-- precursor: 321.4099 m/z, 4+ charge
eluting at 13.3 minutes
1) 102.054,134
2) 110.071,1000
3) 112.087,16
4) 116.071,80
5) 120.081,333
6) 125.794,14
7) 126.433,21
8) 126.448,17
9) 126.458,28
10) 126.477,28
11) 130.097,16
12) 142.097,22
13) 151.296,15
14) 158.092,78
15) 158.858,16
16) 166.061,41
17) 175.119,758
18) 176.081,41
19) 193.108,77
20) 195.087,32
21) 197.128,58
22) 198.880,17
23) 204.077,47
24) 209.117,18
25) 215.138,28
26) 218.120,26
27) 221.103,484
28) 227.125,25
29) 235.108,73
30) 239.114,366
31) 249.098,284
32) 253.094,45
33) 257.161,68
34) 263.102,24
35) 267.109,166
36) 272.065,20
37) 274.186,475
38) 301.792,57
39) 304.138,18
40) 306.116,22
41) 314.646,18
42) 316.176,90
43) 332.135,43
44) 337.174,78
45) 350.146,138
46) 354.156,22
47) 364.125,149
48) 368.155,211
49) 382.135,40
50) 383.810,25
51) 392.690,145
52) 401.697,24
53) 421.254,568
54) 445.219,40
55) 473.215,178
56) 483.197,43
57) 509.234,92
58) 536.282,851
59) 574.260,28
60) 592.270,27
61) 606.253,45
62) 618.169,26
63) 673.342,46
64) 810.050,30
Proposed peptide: THELEHDFVR 0.99
Mods: none
Theoretical neutral mass: 1281.6102 Da
Intensity explained: 83%
Backbone bonds with an ion: 8 of 9
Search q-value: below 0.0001
Taxon: Sordaria macrospora
Observed mass: 1281.610 Da
Stretches of unproven order: T1-H2
Interpreted peaks: 110.071: imm(H), 536.282: y(4), 175.119: y(1), 421.254: y(3), 221.103: b(2)-H2O, 274.186: y(2), 239.114: b(2), 120.081: imm(F), 249.098: HE-H2O internal, 368.155: b(3), 267.109: HE internal, 364.125: EHD-H2O internal, 392.690: y(6)-H2O 2+, 350.146: b(3)-H2O, 102.054: imm(E), 509.234: HELE internal, 337.174: y(5) 2+, 158.092: y(1)-NH3, 235.108: DF-CO internal, 257.161: y(2)-NH3, 673.342: y(5), 253.094: HD internal, 382.135: EHD internal, 592.270: b(5)-H2O, 263.102: DF internal, 401.697: y(6) 2+, 112.087: imm(R-NH3)

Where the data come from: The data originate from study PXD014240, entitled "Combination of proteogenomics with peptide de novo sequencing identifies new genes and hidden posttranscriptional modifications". Sample source (organism): Sordaria macrospora. Proteins were digested with trypsin.